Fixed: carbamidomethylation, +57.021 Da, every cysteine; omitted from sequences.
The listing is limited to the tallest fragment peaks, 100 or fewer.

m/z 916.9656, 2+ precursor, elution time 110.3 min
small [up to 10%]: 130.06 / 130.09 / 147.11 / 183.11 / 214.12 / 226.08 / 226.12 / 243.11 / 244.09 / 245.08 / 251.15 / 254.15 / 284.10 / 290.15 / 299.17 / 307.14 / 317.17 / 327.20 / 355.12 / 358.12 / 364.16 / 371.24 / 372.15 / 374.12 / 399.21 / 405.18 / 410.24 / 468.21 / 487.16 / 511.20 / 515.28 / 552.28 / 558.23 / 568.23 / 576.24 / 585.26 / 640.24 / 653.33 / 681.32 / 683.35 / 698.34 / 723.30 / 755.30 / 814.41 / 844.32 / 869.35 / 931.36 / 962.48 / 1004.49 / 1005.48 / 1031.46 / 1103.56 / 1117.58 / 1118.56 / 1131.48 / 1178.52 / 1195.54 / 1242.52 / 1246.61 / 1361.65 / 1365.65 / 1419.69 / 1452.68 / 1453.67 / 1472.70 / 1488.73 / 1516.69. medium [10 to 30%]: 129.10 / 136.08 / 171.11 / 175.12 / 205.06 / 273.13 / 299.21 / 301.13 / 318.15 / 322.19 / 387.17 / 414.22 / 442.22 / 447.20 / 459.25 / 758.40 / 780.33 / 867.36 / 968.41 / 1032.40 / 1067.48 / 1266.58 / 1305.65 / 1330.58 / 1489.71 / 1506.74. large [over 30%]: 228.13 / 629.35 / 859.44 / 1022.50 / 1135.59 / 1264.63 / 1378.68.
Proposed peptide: IGGVQNEIYTEGLHFR
Conf.: near certain, 99%
PTMs: none
Chemical formula: C82H125N23O25
Calculated mass: 1831.9217 Da
Precursor error: -2.8 ppm
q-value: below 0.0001
From protein: Prohibitin (G4VS58)
Location: 47-62
Marked peaks:
- y1, 175.12
- y2, 322.19
- y3, 459.25
- y5, 629.35
- y6, 758.40
- y7, 859.44
- y8, 1022.50
- y9, 1135.59
- y10, 1264.63
- y11, 1378.68
- y12, 1506.74
- b2, 171.11
- b3, 228.13
- b4, 327.20
- b7, 698.34
- y3-NH3, 442.22
- y8-H2O, 1004.49
- y8-NH3, 1005.48
- y9-H2O, 1117.58
- y9-NH3, 1118.56
- y11-NH3, 1361.65
- y12-H2O, 1488.73
- y12-NH3, 1489.71
- b6-NH3, 552.28
- b7-NH3, 681.32
- a4, 299.21
- internal-GGV, 214.12
- internal-NE-H2O, 226.08
- internal-QN, 243.11
- internal-NE, 244.09
- internal-LH, 251.15
- internal-QNE, 372.15
- Imm-Y, 136.08

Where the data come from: The biological source of the sample is Schistosoma mansoni. Proteins were cut into peptides with trypsin.